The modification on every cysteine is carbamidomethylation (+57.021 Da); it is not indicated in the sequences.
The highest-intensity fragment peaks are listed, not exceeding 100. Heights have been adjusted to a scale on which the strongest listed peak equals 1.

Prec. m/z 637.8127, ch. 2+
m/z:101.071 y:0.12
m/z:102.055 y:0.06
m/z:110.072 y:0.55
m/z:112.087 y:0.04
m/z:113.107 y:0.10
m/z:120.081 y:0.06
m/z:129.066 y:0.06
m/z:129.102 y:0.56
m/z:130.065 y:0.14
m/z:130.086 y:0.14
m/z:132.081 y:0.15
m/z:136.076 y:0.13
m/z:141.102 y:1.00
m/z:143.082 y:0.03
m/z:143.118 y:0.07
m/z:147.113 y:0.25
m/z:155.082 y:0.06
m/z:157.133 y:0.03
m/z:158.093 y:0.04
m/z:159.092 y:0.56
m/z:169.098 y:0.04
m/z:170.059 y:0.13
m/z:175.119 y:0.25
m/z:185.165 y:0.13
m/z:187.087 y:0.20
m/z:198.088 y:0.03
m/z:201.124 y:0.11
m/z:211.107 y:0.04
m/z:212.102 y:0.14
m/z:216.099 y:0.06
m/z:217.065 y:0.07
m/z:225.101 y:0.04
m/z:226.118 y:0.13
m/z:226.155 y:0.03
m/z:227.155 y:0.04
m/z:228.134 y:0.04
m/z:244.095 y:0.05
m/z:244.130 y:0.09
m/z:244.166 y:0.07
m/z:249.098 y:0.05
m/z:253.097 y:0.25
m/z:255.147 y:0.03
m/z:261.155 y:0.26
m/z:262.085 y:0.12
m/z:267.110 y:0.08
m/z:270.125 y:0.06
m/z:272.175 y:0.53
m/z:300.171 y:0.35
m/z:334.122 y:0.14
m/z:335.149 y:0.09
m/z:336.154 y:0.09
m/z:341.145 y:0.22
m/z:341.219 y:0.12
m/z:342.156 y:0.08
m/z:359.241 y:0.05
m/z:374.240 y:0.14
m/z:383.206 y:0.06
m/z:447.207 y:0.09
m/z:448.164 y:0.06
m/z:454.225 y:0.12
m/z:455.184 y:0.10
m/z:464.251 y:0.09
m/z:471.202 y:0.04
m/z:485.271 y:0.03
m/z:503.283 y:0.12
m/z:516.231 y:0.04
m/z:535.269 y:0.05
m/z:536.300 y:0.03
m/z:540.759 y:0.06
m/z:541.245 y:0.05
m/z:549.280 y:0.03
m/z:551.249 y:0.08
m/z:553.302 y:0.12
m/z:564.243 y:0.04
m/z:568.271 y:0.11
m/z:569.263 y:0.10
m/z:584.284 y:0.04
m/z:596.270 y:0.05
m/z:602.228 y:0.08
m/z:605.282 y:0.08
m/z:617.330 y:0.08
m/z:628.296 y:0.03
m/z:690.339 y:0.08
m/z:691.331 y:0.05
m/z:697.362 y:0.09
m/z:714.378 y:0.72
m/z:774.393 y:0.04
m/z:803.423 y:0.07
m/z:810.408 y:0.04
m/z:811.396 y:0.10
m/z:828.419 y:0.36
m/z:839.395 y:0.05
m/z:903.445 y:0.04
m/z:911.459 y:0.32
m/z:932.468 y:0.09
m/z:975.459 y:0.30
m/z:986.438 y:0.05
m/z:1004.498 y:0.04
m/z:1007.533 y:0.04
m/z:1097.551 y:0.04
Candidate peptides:
* IWM(ox)NPNELNK - 99%
Modifications: oxidation on M3; Calculated monoisotopic mass: 1273.6125 Da; Mass error: -1.3 ppm; Explained intensity: 43%; Bond coverage: 8 of 9; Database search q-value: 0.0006; Neutral mass: 1273.611 Da; Residues whose order the peaks leave open: I1-W2
Annotation: 714.38 [y6] | 129.10 [y1-H2O] | 159.09 [imm. W] | 272.18 [a2] | 828.42 [y7] | 300.17 [b2] | 911.46 [y8-CH4SO] | 975.46 [y8] | 261.16 [y2] | 147.11 [y1] | 341.15 [internal-PNE] | 130.09 [y1-NH3] | 374.24 [y3] | 503.28 [y4] | 568.27 [internal-PNELN] | 811.40 [y7-NH3] | 244.13 [y2-NH3] | 447.21 [b3] | 617.33 [y5] | 448.16 [internal-WM(ox)N] | 102.06 [imm. E] | 383.21 [b3-CH4SO] | 810.41 [y7-H2O] | 485.27 [y4-H2O]

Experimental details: The proteins were cleaved with trypsin. The peptide ions were fragmented by HCD; the mass spectrometer was Q Exactive HF.